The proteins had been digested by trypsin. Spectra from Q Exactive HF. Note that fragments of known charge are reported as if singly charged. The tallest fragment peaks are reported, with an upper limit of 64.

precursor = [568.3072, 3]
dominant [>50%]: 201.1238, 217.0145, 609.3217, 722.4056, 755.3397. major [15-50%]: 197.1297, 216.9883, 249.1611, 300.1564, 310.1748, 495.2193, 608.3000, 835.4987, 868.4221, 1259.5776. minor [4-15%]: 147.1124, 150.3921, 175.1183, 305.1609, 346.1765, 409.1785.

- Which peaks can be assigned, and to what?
  b6+ 755.34
y5+ 609.32
y6+ 722.41
a2+ 201.12
internal IGE 300.16
y2+ 310.17
b5+ 608.30
b4+ 495.22
b7+ 868.42
y7+ 835.50
y1+ 147.11
y5++ 305.16

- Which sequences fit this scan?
  DLEHLM[Oxidation]LLIGELYK
Estimated confidence: 0.99
Alternatives: none close

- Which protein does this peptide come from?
  Nuclear pore complex protein Nup205 (NUP205, Q92621), residues 438 to 451.